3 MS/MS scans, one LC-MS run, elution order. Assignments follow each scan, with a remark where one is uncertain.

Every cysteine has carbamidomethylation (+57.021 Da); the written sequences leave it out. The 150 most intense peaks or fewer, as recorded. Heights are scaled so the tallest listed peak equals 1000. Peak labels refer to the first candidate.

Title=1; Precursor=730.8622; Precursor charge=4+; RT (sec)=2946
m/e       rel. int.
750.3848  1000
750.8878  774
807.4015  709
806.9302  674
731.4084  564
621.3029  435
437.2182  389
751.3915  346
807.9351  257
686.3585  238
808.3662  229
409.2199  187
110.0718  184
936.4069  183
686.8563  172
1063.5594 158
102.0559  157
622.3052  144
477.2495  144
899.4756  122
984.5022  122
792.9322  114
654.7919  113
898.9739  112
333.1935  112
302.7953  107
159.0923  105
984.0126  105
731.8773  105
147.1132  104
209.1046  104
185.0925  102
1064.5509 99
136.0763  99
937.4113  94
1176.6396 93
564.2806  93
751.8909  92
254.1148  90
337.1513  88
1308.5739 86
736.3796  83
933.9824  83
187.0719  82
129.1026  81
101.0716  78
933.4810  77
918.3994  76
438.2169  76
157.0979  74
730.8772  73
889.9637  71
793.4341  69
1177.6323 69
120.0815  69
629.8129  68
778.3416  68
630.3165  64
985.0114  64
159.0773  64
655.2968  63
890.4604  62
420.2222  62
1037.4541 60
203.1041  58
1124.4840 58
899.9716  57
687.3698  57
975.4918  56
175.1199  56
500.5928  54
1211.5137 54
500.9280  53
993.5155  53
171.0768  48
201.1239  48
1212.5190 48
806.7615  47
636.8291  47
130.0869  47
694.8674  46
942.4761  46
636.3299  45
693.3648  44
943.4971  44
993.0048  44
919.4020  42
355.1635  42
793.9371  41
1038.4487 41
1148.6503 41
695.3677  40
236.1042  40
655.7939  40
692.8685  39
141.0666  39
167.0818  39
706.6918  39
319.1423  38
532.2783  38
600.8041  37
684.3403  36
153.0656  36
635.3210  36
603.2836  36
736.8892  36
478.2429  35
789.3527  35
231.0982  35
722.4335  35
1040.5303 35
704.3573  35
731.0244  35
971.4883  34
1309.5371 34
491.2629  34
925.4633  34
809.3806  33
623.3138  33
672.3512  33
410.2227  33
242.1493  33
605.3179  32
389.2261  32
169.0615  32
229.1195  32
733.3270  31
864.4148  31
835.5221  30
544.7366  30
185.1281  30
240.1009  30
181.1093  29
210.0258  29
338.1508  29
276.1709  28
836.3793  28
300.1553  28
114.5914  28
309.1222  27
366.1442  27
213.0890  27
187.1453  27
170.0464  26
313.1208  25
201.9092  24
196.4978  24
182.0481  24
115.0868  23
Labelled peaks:
147.1132: y1 +K
333.1935: y2 +W
420.2222: y3 +S
477.2495: y4 +G
564.2806: y5 +S
621.3029: y6 +G
936.4069: y9 +EGE
1037.4541: y10 +T
1124.4840: y11 +S
1211.5137: y12 +S
1308.5739: y13 +P
654.7919: y13²⁺
229.1195: b2 +VE
300.1553: b3 +A
437.2182: b4 +H
778.3416: b7 +PEN[+0.9840]
629.8129: b11²⁺
686.3585: b12²⁺ +I
750.3848: b13²⁺ +Q
500.5928: b13³⁺
806.9302: b14²⁺ +I
898.9739: b16²⁺ +PS
942.4761: b17²⁺ +S
993.0048: b18²⁺ +T
129.1026: y1-H2O
130.0869: y1-NH3
603.2836: y6-H2O
733.3270: y7-NH3
789.3527: y8-H2O
918.3994: y9-H2O
889.9637: b16-H2O²⁺
933.4810: b17-H2O²⁺
984.0126: b18-H2O²⁺
984.5022: b18-NH3²⁺
201.1239: a2
409.2199: a4
157.0979: PS-CO internal
159.0773: EG-CO internal
167.0818: PS-H2O internal
169.0615: EG-H2O internal
181.1093: AH-CO internal
185.0925: PS internal
187.0719: EG internal
203.1041: TE-CO internal
209.1046: AH internal
213.0890: TE-H2O internal
231.0982: TE internal
242.1493: IQ internal
101.0716: Imm-Q
102.0559: Imm-E
110.0718: Imm-H
159.0923: Imm-W
410.2227: a4 isotope
500.9280: b13³⁺ isotope
622.3052: y6 isotope
623.3138: y6 2nd isotope
630.3165: b11²⁺ isotope
655.2968: y13²⁺ isotope
655.7939: y13²⁺ 2nd isotope
686.8563: b12²⁺ isotope
750.8878: b13²⁺ isotope
751.3915: b13²⁺ 2nd isotope
751.8909: b13²⁺ 3rd isotope
890.4604: b16-H2O²⁺ isotope
899.4756: b16²⁺ isotope
899.9716: b16²⁺ 2nd isotope
919.4020: y9-H2O isotope
933.9824: b17-H2O²⁺ isotope
937.4113: y9 isotope
985.0114: b18-NH3²⁺ isotope
1038.4487: y10 isotope
1212.5190: y12 isotope
ID: VEAHPEN[+0.9840]NRPIIQIPSSTEGEGSGSWK (85%) / VEAHPENN[+0.9840]RPIIQIPSSTEGEGSGSWK (10%)
Monoisotopic mass: 2919.3999 Da; Bonds covered: 18 of 26; Residues whose order the peaks leave open: V1-E2, P5-N7, N8-I11, E19-E21

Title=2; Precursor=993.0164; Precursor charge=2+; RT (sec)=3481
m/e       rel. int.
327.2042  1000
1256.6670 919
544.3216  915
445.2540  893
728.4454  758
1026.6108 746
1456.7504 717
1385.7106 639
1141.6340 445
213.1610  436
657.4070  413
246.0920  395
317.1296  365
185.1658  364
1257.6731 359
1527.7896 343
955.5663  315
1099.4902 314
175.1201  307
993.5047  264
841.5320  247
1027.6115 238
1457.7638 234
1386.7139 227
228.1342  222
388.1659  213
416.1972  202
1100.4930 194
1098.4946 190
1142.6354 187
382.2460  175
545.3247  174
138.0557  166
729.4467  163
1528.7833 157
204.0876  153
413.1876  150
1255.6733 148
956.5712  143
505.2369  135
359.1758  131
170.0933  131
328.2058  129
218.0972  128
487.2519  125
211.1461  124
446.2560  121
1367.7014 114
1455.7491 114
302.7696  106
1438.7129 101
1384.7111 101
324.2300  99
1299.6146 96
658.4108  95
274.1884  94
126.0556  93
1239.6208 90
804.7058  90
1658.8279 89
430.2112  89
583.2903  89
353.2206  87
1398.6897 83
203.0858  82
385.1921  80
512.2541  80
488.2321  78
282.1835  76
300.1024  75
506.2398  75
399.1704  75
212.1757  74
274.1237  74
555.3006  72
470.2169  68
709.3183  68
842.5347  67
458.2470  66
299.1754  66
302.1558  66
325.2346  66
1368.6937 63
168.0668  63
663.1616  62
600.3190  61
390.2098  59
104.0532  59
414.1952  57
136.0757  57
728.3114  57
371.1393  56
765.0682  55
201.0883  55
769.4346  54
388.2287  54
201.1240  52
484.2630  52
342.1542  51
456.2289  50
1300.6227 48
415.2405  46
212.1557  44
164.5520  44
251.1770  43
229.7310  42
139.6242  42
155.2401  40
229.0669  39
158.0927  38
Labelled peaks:
175.1201: y1 +R
274.1884: y2 +V
388.2287: y3 +N
445.2540: y4 +G
544.3216: y5 +V
657.4070: y6 +I
728.4454: y7 +A
841.5320: y8 +I
955.5663: y9 +N
1026.6108: y10 +A
1141.6340: y11 +D
1256.6670: y12 +N[+0.9840]
1385.7106: y13 +E
1456.7504: y14 +A
1527.7896: y15 +A
1658.8279: y16 +M
213.1610: b2 +VL
327.2042: b3 +N
458.2470: b4 +M
600.3190: b6 +AA
158.0927: y1-NH3
1367.7014: y13-H2O
512.2541: b5-NH3
583.2903: b6-NH3
185.1658: a2
201.0883: AE internal
203.0858: MA internal
218.0972: NM-CO internal
228.1342: LN internal
246.0920: NM internal
274.1237: MAA internal
299.1754: ANI internal
317.1296: NMA internal
359.1758: LNM internal
388.1659: NMAA internal
430.2112: LNMA internal
104.0532: Imm-M
328.2058: b3 isotope
446.2560: y4 isotope
545.3247: y5 isotope
658.4108: y6 isotope
729.4467: y7 isotope
842.5347: y8 isotope
956.5712: y9 isotope
1027.6115: y10 isotope
1142.6354: y11 isotope
1257.6731: y12 isotope
1368.6937: y13-H2O isotope
1386.7139: y13 isotope
1457.7638: y14 isotope
1528.7833: y15 isotope
ID: VLNMAAEN[+0.9840]DANIAIVGNVR (99%)
Monoisotopic mass: 1984.0048 Da; Bonds covered: 17 of 18; Residues whose order the peaks leave open: V1-L2

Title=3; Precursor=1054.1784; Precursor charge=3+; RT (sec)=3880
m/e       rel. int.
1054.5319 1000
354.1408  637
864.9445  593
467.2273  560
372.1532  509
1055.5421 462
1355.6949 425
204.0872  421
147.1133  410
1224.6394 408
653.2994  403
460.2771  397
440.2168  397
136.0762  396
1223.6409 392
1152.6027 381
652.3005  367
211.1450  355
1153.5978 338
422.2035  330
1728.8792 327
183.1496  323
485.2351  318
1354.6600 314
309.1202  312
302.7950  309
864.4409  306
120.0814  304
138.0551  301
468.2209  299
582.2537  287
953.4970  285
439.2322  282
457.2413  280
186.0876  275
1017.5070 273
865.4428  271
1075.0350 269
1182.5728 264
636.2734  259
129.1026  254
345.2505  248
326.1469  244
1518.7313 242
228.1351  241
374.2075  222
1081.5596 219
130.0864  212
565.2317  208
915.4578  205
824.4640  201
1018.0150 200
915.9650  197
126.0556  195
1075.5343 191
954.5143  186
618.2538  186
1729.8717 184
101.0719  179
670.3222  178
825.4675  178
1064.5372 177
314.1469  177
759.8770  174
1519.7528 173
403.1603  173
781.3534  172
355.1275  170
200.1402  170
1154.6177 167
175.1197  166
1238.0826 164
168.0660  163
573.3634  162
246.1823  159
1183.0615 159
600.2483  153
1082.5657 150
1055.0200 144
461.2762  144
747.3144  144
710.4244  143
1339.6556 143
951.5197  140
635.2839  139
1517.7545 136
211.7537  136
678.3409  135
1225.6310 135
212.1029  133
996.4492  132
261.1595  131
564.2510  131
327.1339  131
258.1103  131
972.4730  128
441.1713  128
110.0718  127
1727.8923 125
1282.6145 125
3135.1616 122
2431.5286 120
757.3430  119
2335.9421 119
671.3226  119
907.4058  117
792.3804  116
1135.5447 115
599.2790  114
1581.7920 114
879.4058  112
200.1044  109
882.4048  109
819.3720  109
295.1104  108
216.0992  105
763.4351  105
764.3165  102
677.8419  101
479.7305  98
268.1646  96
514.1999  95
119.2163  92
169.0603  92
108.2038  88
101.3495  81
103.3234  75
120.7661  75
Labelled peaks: -
ID: unknown

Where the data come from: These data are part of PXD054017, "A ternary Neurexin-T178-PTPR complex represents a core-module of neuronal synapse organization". Species listed for the study: Mus musculus and Rattus norvegicus. Multi-epitope affinity purifications with many antibodies against synaptic proteins, using solubilized mouse brain membranes, were analysed by label-free MS to map trans-synaptic protein networks; IgG and target-knockout APs serve as negative controls. Knockdown of the tetraspanin T178B in cultured neurons tested its role in the Neurexin-T178-PTPR core module. The enzyme used for digestion was trypsin. Fragmentation type: HCD.